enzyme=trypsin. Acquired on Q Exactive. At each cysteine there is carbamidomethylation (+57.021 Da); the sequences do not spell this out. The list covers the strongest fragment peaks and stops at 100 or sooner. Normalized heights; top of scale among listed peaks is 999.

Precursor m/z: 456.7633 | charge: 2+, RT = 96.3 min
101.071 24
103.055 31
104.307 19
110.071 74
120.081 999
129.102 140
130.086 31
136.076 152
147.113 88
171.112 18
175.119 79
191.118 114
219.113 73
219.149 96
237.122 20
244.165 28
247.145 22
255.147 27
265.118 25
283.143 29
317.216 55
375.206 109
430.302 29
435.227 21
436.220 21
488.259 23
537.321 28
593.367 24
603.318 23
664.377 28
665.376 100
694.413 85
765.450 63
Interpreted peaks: F immonium 120.081, y1-H2O 129.102, y1-NH3 130.086, Y immonium 136.076, y1 147.113, int. LG 171.112, a2 191.118, b2 219.113, int. TY-CO 237.122, int. TY 265.118, y3 317.216, y4 430.302, int. TYLG 435.227, y5 593.367, y6 694.413, y7 765.450
Plausible peptides:
1. FATYLGIK (almost certain, 99%)
Modifications: none
Chemical formula: C45H69N9O11
Calculated monoisotopic mass: 911.5117 Da
Precursor mass error: +0.4 ppm
Cleavages seen: 6 of 7
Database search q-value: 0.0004
Stretches of unproven order: G6-I7